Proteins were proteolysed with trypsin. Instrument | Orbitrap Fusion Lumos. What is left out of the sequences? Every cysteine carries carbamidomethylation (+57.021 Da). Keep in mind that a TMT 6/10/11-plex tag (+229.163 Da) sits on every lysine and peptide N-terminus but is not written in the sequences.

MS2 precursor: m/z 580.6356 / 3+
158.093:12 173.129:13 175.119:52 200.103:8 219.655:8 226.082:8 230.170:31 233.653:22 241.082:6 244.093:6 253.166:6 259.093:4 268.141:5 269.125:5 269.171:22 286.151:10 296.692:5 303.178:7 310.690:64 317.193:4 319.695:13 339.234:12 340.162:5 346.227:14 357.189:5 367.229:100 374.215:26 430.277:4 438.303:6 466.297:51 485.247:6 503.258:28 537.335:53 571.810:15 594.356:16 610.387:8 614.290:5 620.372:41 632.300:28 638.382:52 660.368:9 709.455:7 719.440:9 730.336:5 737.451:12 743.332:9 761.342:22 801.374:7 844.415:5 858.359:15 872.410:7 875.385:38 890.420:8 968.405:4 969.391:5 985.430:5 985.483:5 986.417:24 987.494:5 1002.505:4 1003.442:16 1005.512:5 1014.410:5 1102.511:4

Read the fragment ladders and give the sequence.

Precursor m/z = 580.6356, charge = 3+, neutral mass = 1738.885 Da.

y series, reading in from the C-terminus, initial value water plus a proton (19.018):
y1 175.119: +156.101 = R
y2 303.178: +128.059 = Q
y3 374.215: +71.037 = A
y4 503.258: +129.043 = E
y5 632.300: +129.042 = E
y6 761.342: +129.042 = E
y7 875.385: +114.043 = N
y8 1003.442: +128.057 = Q
y9 1102.511: +99.069 = V
Intact peptide (MH+) less the final y ion: 637.38 = a gap, left open

b ladder from the N-terminus, baseline proton = 1.007:
b1 367.229: +366.222 = H with the terminal +229.16
b2 466.297: +99.068 = V
b3 537.335: +71.038 = A
b4 638.382: +101.047 = T
b5 737.451: +99.069 = V

Answer: the peptide is HVATVQNEEEAQR, with calculated mass 1738.880 Da.

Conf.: high, 99%
Marked peaks: y1 = 175.12, y2 = 303.18, y3 = 374.22, y4 = 503.26, y5 = 632.30, y6 = 761.34, y7 = 875.39, y8 = 1003.44, y9 = 1102.51, b1 = 367.23, b2 = 466.30, b2(2+) = 233.65, b3 = 537.34, b3(2+) = 269.17, b4 = 638.38, b4(2+) = 319.70, b5 = 737.45, y1-NH3 = 158.09, y2-NH3 = 286.15, y3-NH3 = 357.19, y4-H2O = 485.25, y5-H2O = 614.29, y6-H2O = 743.33, y7-NH3 = 858.36, y8-H2O = 985.43, y8-NH3 = 986.42, b4-H2O = 620.37, b4-H2O(2+) = 310.69, b5-H2O = 719.44, a1 = 339.23, a2 = 438.30, a4 = 610.39, a5 = 709.46, int. AQ = 200.10, int. NE-H2O = 226.08, int. EE-H2O = 241.08, int. NE = 244.09, int. EE = 259.09, cleaved tag = 230.17